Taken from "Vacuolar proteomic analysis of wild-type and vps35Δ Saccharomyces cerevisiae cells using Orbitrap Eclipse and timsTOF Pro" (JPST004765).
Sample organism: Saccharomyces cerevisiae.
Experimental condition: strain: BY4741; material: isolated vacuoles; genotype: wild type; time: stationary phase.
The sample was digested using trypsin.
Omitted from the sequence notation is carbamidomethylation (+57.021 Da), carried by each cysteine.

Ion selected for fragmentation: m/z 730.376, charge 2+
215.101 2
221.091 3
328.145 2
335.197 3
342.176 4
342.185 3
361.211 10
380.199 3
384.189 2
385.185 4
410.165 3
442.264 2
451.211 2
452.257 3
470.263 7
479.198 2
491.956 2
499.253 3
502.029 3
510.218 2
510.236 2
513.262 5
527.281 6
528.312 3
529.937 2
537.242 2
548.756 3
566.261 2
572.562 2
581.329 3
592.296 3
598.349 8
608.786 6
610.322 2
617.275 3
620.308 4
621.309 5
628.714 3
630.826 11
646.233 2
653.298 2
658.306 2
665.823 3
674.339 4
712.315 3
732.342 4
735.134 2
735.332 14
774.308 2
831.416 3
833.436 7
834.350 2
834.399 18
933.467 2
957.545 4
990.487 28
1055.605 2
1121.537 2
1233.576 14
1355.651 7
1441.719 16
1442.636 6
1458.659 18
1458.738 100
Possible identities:
  LLNEGVVDCVVDK - 0.99
Mods: only the fixed ones | Formula: C62H106N16O22S | Share of listed intensity explained: 26% | Bonds covered: 7 of 12 | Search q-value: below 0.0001 | Precursor neutral mass: 1458.737 Da
Fragment ions: y(9) = 990.487, y(7) = 834.399, y(11) = 1233.576, y(6) = 735.332, y(3) = 361.211, b(4) = 470.263, b(5) = 527.281, y(5) = 620.308, y(8) = 933.467, y(4)-H2O = 442.264